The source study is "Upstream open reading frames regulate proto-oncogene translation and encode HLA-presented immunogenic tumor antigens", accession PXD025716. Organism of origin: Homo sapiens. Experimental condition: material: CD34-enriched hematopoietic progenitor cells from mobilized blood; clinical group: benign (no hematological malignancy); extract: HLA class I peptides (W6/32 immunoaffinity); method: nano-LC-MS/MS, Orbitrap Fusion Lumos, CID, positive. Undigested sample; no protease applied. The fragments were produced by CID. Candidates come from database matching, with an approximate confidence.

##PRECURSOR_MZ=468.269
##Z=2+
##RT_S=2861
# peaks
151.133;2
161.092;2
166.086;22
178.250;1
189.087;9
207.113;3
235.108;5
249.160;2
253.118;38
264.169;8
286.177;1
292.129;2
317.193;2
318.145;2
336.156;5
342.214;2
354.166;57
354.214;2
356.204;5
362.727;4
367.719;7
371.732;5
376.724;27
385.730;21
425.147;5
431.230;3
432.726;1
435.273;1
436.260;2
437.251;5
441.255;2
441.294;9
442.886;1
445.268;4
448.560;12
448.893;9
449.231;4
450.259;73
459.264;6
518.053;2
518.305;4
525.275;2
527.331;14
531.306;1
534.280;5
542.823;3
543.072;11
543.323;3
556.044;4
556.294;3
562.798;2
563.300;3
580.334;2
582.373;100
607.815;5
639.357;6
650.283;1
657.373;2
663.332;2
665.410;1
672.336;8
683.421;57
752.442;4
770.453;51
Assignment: GRAALITSF (0.85); or QARLLTSF (0.10)
Another sequence also explains some of the peaks.
Modifications: none | Protein: Polyamine-transporting ATPase 13A3 (ATP13A3, Q9H7F0)
Fragment annotation for the leading candidate: 166.086 (y_1) | 253.118 (y_2) | 354.166 (y_3) | 580.334 (y_5) | 356.204 (b_4) | 582.373 (b_6) | 683.421 (b_7) | 342.214 (b_7^2+) | 770.453 (b_8) | 385.730 (b_8^2+) | 235.108 (y_2-H2O) | 336.156 (y_3-H2O) | 665.410 (b_7-H2O) | 752.442 (b_8-H2O) | 376.724 (b_8-H2O^2+) | 459.264 (precursor-H2O^2+) | 161.092 (int TS-CO) | 189.087 (int TS)